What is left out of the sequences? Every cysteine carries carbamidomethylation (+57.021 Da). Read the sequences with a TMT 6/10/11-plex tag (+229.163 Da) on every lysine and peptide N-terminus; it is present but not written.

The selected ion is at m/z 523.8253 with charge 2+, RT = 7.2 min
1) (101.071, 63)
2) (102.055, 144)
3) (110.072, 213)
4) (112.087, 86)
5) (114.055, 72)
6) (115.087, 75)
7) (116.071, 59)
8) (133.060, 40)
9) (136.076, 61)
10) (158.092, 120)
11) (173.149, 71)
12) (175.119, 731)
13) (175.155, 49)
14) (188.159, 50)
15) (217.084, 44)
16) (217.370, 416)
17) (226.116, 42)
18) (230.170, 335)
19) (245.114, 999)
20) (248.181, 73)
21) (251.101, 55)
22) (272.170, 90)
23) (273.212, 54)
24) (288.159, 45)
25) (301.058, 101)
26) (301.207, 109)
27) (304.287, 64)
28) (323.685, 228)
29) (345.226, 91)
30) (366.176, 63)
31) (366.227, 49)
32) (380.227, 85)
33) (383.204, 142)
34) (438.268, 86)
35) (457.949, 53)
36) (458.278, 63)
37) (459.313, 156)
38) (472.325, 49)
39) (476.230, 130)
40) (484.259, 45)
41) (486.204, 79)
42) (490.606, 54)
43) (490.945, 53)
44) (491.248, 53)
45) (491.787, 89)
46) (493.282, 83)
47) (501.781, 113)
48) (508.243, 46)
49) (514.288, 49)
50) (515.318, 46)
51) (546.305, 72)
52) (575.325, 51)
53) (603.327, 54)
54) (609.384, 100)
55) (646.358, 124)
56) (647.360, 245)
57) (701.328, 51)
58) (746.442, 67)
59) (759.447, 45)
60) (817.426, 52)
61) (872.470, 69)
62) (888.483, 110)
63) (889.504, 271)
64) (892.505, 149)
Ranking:
1) AHHAIIR, probability 0.99
Matched intensity: 33%
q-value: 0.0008
Protein match: FA core complex associated protein 100 (Faap100, A0A8I5ZNL4)
Residues: 832-838
Peak annotations:
110.072	immonium H
112.087	immonium R-NH3
158.092	y1-NH3
175.119	y1
230.170	cleaved tag
273.212	a1
301.207	b1
323.685	b4^2
380.227	b5^2
438.268	b2
472.325	y4
575.325	b3
609.384	y5
646.358	b4
746.442	y6
759.447	b5

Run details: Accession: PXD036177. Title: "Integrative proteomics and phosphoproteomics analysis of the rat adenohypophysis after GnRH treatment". Sample: Rattus norvegicus. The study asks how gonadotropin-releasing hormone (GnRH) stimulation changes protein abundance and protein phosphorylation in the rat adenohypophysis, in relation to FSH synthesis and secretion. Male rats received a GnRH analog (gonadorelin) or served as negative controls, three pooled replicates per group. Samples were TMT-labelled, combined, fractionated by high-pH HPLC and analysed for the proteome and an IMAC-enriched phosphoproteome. Conditions of this sample: material: adenohypophysis; multiplexed conditions: negative control and GnRH (gonadorelin) treated. Proteolysis: trypsin. Run on Q Exactive HF, fragmented with HCD.